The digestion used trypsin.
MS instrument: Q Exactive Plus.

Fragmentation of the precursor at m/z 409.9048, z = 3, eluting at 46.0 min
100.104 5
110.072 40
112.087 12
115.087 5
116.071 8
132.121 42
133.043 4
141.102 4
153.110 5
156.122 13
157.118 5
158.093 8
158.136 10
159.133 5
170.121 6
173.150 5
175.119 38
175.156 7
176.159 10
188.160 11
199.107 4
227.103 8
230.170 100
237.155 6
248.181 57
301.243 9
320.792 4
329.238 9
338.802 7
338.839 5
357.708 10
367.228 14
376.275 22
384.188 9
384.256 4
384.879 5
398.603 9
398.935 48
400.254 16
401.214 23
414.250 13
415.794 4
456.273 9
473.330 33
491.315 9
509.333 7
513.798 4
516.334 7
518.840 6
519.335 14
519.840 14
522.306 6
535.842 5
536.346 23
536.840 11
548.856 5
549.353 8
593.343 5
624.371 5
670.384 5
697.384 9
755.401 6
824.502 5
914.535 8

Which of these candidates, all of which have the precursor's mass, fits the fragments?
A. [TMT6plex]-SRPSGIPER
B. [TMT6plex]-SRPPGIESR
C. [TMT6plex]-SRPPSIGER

Option: A; peptide: [TMT6plex]-SRPSGIPER. b and y ions that find a matching peak: 6 for A, 3 for B and 3 for C.

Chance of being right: 95%
Assignments: 112.09 (immonium R-NH3); 158.09 (y1-NH3); 175.12 (y1); 230.17 (tag ion); 237.16 (b2²⁺); 357.71 (b5²⁺); 384.19 (y3-NH3); 401.21 (y3); 414.25 (b6²⁺); 456.27 (b2-NH3); 697.38 (b5-NH3); 755.40 (y7)